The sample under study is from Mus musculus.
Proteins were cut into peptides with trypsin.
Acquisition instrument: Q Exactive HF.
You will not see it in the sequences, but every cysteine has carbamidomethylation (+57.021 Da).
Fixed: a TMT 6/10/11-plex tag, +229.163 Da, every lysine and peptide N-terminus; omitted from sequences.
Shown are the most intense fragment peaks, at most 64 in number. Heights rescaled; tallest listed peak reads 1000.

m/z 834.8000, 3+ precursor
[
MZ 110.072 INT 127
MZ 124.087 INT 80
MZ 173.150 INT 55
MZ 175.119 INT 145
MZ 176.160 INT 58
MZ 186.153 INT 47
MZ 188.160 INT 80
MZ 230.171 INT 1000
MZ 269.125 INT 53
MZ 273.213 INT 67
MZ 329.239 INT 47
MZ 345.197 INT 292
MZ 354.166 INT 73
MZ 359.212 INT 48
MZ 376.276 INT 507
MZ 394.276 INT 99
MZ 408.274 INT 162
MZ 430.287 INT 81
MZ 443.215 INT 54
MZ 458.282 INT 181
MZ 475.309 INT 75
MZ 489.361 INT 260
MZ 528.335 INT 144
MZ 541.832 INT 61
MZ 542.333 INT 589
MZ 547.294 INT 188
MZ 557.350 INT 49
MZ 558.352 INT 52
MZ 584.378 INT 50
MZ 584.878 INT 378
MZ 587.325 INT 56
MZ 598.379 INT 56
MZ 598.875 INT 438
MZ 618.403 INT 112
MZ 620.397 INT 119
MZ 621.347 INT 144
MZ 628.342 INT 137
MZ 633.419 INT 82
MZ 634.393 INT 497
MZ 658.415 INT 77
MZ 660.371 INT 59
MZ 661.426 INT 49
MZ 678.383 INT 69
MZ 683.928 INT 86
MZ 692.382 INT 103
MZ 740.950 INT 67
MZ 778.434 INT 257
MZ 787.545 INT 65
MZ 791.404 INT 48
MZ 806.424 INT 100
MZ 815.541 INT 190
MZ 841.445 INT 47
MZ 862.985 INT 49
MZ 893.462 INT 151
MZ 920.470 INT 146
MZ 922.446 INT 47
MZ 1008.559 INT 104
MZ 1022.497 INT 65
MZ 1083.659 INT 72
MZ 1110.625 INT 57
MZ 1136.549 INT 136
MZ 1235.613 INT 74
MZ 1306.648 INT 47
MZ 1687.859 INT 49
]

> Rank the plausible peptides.
DLKPGNLAVNEDCELK [0.99]

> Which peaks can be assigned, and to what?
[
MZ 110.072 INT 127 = none
MZ 124.087 INT 80 = none
MZ 173.150 INT 55 = none
MZ 175.119 INT 145 = none
MZ 176.160 INT 58 = none
MZ 186.153 INT 47 = none
MZ 188.160 INT 80 = none
MZ 230.171 INT 1000 = whole tag
MZ 269.125 INT 53 = internal-PGN
MZ 273.213 INT 67 = none
MZ 329.239 INT 47 = none
MZ 345.197 INT 292 = b1
MZ 354.166 INT 73 = none
MZ 359.212 INT 48 = none
MZ 376.276 INT 507 = y1
MZ 394.276 INT 99 = none
MZ 408.274 INT 162 = b3++
MZ 430.287 INT 81 = a2
MZ 443.215 INT 54 = none
MZ 458.282 INT 181 = b2
MZ 475.309 INT 75 = none
MZ 489.361 INT 260 = y2
MZ 528.335 INT 144 = none
MZ 541.832 INT 61 = none
MZ 542.333 INT 589 = b6++
MZ 547.294 INT 188 = none
MZ 557.350 INT 49 = none
MZ 558.352 INT 52 = none
MZ 584.378 INT 50 = none
MZ 584.878 INT 378 = none
MZ 587.325 INT 56 = none
MZ 598.379 INT 56 = none
MZ 598.875 INT 438 = b7++
MZ 618.403 INT 112 = y3
MZ 620.397 INT 119 = none
MZ 621.347 INT 144 = none
MZ 628.342 INT 137 = none
MZ 633.419 INT 82 = none
MZ 634.393 INT 497 = b8++
MZ 658.415 INT 77 = none
MZ 660.371 INT 59 = none
MZ 661.426 INT 49 = none
MZ 678.383 INT 69 = none
MZ 683.928 INT 86 = b9++
MZ 692.382 INT 103 = none
MZ 740.950 INT 67 = b10++
MZ 778.434 INT 257 = y4
MZ 787.545 INT 65 = a3
MZ 791.404 INT 48 = none
MZ 806.424 INT 100 = none
MZ 815.541 INT 190 = b3
MZ 841.445 INT 47 = none
MZ 862.985 INT 49 = b12++
MZ 893.462 INT 151 = y5
MZ 920.470 INT 146 = none
MZ 922.446 INT 47 = none
MZ 1008.559 INT 104 = none
MZ 1022.497 INT 65 = y6
MZ 1083.659 INT 72 = b6
MZ 1110.625 INT 57 = none
MZ 1136.549 INT 136 = y7
MZ 1235.613 INT 74 = y8
MZ 1306.648 INT 47 = y9
MZ 1687.859 INT 49 = y13
]